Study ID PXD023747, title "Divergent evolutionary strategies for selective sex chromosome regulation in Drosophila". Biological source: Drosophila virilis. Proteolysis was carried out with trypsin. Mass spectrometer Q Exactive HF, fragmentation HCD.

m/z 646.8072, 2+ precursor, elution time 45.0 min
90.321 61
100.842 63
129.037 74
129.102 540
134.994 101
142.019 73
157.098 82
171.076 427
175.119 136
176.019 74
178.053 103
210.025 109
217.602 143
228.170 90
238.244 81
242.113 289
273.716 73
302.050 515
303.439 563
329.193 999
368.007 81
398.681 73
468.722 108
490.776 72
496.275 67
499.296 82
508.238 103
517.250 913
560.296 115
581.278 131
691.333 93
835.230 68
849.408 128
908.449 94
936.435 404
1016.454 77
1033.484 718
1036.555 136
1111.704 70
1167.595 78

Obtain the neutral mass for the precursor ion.
Neutral mass: 1291.600 Da; formula: (m/z − 1.00728) × 2.

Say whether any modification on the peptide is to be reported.
No reportable modification.

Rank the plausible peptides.
STAPSGTMHFTR (99%)

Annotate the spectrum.
517.25 (y_9^2); 1033.48 (y_9); 171.08 (b_2-H2O); 936.44 (y_8); 242.11 (b_3-H2O); 175.12 (y_1); 849.41 (y_7); 560.30 (y_4); 468.72 (y_8^2); 508.24 (y_9-H2O^2); 691.33 (y_5); 1016.45 (y_9-NH3)

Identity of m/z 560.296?
m/z 560.296 is assigned as y_4, that is, the last 4 residues (HFTR), charge 1+.